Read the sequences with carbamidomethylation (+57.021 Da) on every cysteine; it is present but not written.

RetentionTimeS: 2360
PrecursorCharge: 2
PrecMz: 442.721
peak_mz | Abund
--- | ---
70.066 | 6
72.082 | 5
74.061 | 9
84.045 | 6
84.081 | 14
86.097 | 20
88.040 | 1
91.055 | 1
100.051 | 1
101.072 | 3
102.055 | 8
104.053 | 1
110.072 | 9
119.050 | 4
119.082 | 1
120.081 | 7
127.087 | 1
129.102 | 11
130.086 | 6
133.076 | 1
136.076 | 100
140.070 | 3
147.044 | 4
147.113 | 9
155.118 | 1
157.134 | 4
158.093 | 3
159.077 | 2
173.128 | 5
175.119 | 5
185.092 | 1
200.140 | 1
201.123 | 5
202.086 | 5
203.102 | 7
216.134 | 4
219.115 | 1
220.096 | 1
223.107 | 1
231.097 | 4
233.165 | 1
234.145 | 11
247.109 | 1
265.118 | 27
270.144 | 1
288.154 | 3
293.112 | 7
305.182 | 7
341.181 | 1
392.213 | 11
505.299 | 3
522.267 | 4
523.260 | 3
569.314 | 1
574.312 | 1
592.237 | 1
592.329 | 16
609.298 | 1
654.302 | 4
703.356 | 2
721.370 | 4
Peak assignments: 147.113: y1 +K, 234.145: y2 +S, 305.182: y3 +A, 392.213: y4 +S, 505.299: y5 +L, 592.329: y6 +S, 721.370: y7 +E, 293.112: b2 +YE, 129.102: y1-H2O, 130.086: y1-NH3, 216.134: y2-H2O, 288.154: y3-NH3, 703.356: y7-H2O, 265.118: a2, 159.077: int. SA, 173.128: int. SL-CO, 201.123: int. SL, 84.045: Imm-E-H2O, 84.081: Imm-K-NH3, 86.097: Imm-L/I, 102.055: Imm-E, 136.076: Imm-Y
Best candidate: YESLSASK
ID confidence: 0.99
Lower-ranked matches: n/a
Mods: none | Molecular formula: C38H61N9O15 | Calculated monoisotopic mass: 883.4287 Da | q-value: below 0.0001 | Measured neutral mass: 883.427 Da | Residues the ladder does not order: none

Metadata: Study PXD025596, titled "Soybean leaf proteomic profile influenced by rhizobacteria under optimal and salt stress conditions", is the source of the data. Origin (species): Glycine max. Soybean seeds were inoculated with the rhizobacteria Rhizobium sp. SL42, Hydrogenophaga sp. SL48, or both, with or without Bradyrhizobium japonicum, and grown under optimal or 150 mM NaCl conditions. Leaf proteomes were compared between inoculated and control plants to study growth promotion and salt stress responses. Recorded for this sample: material: leaf; setting: growth chamber, vermiculite; time: 28 days after planting. Protease for the digest: trypsin. Tandem mass spectra were obtained on Q Exactive HF.